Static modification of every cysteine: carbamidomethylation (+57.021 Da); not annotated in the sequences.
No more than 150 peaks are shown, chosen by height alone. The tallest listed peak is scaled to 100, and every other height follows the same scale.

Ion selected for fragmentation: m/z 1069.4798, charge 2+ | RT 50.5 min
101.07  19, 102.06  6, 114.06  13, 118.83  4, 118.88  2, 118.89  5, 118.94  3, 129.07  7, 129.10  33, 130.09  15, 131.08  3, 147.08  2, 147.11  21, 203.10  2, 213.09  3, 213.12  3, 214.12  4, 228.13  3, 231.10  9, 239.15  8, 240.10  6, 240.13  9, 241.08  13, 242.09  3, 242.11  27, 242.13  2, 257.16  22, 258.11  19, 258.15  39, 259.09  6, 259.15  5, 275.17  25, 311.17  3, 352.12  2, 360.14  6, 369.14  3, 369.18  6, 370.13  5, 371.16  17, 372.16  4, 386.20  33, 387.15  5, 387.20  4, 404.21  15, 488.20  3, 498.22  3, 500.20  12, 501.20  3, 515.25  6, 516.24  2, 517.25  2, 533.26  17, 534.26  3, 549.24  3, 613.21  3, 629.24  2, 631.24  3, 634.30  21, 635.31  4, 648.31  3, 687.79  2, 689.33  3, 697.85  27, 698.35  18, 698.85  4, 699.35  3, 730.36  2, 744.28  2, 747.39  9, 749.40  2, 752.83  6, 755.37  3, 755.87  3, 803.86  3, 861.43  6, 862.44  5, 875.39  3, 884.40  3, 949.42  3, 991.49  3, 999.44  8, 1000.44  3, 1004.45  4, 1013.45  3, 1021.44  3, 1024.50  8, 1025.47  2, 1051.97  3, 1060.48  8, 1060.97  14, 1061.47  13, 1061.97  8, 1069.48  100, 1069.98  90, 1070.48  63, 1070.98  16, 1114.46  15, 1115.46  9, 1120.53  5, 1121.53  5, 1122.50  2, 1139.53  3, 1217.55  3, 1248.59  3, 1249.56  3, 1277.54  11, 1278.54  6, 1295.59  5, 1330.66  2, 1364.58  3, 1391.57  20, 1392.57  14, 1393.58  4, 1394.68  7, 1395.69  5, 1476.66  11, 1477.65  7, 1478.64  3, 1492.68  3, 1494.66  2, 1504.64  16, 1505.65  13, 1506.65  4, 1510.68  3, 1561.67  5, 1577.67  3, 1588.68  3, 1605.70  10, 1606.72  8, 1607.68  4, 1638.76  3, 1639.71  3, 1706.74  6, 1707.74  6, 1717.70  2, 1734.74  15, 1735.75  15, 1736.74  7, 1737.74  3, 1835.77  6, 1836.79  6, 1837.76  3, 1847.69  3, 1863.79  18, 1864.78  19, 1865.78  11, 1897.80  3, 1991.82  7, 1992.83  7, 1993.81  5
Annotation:
  147.11 y1
  275.17 y2
  404.21 y3
  533.26 y4
  634.30 y5
  747.39 y6
  861.43 y7
  1024.50 y8
  1139.53 y9
  648.31 y10(2+)
  1394.68 y11
  697.85 y11(2+)
  755.37 y12(2+)
  1638.76 y13
  884.40 y14(2+)
  114.06 b1
  242.11 b2
  371.16 b3
  500.20 b4
  629.24 b5
  999.44 b8
  1114.46 b9
  1277.54 b10
  1391.57 b11
  1504.64 b12
  752.83 b12(2+)
  1605.70 b13
  1734.74 b14
  1863.79 b15
  1991.82 b16
  129.10 y1-18
  130.09 y1-17
  257.16 y2-18
  258.15 y2-17
  386.20 y3-18
  515.25 y4-18
  516.24 y4-17
  730.36 y6-17
  1122.50 y9-17
  689.33 y11-17(2+)
  1492.68 y12-17
  875.39 y14-18(2+)
  1004.45 y16-17(2+)
  1588.68 b13-17
  1717.70 b14-17
  214.12 a2
  1476.66 a12
  1706.74 a14
  1060.48 precursor-18(2+)
  1060.97 precursor-17(2+)
  1069.48 precursor(2+)
  203.10 int TE-28
  213.09 int TE-18
  228.13 int NL
  231.10 int TE
  240.10 int QE-18
  241.08 int EE-18
  258.11 int QE
  259.09 int EE
  360.14 int TEE
  369.14 int QEE-18
  387.15 int QEE
  488.20 int TEEQ
  549.24 int RDYN
  101.07 imm. Q
  102.06 imm. E
  259.15 y2-17+i
  372.16 b3+i
  387.20 y3-18+i
  501.20 b4+i
  534.26 y4+i
  635.31 y5+i
  698.35 y11(2+)+i
  698.85 y11(2+)+2i
  699.35 y11(2+)+3i
  755.87 y12(2+)+i
  862.44 y7+i
  1000.44 b8+i
  1061.47 precursor-17(2+)+i
  1061.97 precursor-17(2+)+2i
  1069.98 precursor(2+)+i
  1070.48 precursor(2+)+2i
  1070.98 precursor(2+)+3i
  1115.46 b9+i
  1278.54 b10+i
  1392.57 b11+i
  1393.58 b11+2i
  1395.69 y11+i
  1477.65 a12+i
  1505.65 b12+i
  1506.65 b12+2i
  1707.74 a14+i
  1735.75 b14+i
  1736.74 b14+2i
  1737.74 b14+3i
  1864.78 b15+i
  1865.78 b15+2i
  1992.83 b16+i
  1993.81 b16+2i
Best hit: (ac)-AQEEEDVRDYNLTEEQK
Estimated probability: 0.99
Monoisotopic mass: 2136.9447 Da | Error: +0.1 ppm | Intensity explained: 86% | Backbone bonds with an ion: 16 of 16 | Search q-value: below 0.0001 | Organism: Homo sapiens | Residues the ladder does not order: none

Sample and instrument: The sample comes from Homo sapiens. Digestion of the proteins employed trypsin. MS/MS on Q Exactive Plus, fragmentation by HCD.